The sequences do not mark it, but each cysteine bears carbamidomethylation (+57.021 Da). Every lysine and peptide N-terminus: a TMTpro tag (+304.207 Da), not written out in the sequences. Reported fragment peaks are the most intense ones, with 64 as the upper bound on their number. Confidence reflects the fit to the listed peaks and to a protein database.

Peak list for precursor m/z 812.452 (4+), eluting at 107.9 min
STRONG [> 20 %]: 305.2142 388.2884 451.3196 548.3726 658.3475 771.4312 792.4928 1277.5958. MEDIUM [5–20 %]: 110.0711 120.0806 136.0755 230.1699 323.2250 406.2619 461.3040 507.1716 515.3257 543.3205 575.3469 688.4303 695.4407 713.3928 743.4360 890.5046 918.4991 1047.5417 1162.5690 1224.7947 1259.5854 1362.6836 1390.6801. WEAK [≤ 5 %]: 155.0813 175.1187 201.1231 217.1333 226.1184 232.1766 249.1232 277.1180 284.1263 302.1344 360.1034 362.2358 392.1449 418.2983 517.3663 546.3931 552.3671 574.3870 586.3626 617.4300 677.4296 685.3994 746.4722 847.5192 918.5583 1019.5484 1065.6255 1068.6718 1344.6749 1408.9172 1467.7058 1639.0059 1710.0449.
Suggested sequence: THDIFEDDIFATEAIKPFPK (99%)
PTMs: only the fixed ones; Elemental formula: C133[13C]21H235N27[15N]6O42; Intensity explained: 79%; Protein: WASH complex subunit 2 (Washc2, Q6PGL7); Organism: Mus musculus; Observed mass: 3245.779 Da; Stretches of unproven order: T12-E13, A14-I15
Identified fragments: 110.0711 immonium H, 120.0806 immonium F, 249.1232 internal FE-CO, 277.1180 internal FE, 284.1263 internal ATE-H2O, 302.1344 internal ATE, 305.2142 whole tag, 360.1034 internal EDD, 392.1449 internal FED, 406.2619 b1, 451.3196 y1, 507.1716 internal FEDD, 515.3257 a2, 543.3205 b2, 546.3931 internal IK, 548.3726 y2, 617.4300 internal AIK, 658.3475 b3, 677.4296 y3-H2O, 695.4407 y3, 743.4360 a4, 746.4722 internal EAIK, 771.4312 b4, 792.4928 y4, 890.5046 a5, 918.4991 b5, 1019.5484 a6, 1047.5417 b6, 1162.5690 b7, 1224.7947 y5, 1259.5854 b8-H2O, 1277.5958 b8, 1362.6836 a9, 1390.6801 b9, 1408.9172 y7, 1639.0059 y9, 1710.0449 y10

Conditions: The sample analysed here came from Mus musculus. Recorded for this sample: material: chondrocytes; extract: total protein (unenriched); fraction: 06. The peptides result from digestion with trypsin. Mass spectrometer: Orbitrap Fusion Lumos.